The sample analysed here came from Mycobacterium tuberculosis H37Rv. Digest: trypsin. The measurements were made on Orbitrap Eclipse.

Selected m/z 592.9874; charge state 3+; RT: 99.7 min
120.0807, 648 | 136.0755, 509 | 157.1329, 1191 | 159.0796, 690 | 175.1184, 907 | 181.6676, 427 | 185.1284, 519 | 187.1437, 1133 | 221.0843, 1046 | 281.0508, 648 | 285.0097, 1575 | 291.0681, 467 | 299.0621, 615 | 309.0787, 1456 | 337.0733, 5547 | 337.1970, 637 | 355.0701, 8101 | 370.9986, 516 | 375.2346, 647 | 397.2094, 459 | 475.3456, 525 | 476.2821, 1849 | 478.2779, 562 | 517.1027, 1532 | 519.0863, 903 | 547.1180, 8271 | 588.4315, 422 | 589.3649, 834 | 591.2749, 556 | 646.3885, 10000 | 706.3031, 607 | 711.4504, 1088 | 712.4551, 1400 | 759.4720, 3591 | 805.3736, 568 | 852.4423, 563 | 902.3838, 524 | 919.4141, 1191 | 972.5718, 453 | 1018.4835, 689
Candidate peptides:
* AIENYDVNVIGITLSR (prob. 0.99)
Formula: C78H129N21O26
Protein: S-adenosylmethionine-dependent methyltransferase UmaA (umaA, Q6MX39)
Protein's organism: Mycobacterium tuberculosis
Measured neutral mass: 1775.940 Da
Residues whose order the peaks leave open: A1-I2, E3-Y5, L14-S15
Assignments: 136.0755 -> imm(Y), 157.1329 -> a2, 175.1184 -> y1, 185.1284 -> b2, 375.2346 -> y3, 476.2821 -> y4, 478.2779 -> y9-17^2, 589.3649 -> y5, 591.2749 -> b5, 646.3885 -> y6, 706.3031 -> b6, 759.4720 -> y7, 805.3736 -> b7, 902.3838 -> b8-17, 919.4141 -> b8, 1018.4835 -> b9